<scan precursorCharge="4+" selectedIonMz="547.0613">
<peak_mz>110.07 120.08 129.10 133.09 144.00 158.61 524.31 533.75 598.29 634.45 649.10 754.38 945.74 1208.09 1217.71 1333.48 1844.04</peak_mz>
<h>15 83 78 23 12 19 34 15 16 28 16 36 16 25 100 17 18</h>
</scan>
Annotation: 524.31: y10^2, 1217.71: y12 +GI, 598.29: b5, 754.38: b7 +VG, 129.10: y1-H2O, 110.07: Imm-H, 120.08: Imm-F
Best match: LFHEAVGLTGITLTKLDGTAK (0.60)
Precursor neutral mass: 2184.216 Da

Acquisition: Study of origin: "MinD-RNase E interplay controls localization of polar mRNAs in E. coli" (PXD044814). Organism of origin: Escherichia coli. Sample details: strain: chi1488 (minicell-producing); material: minicells (cell poles); extract: anti-GFP pull-down of MS2-GFP-bound RNA, on-bead tryptic digest. For digestion, trypsin was used. Spectra from Q Exactive Plus. Charge deconvolution was applied to those fragments whose charge was readable.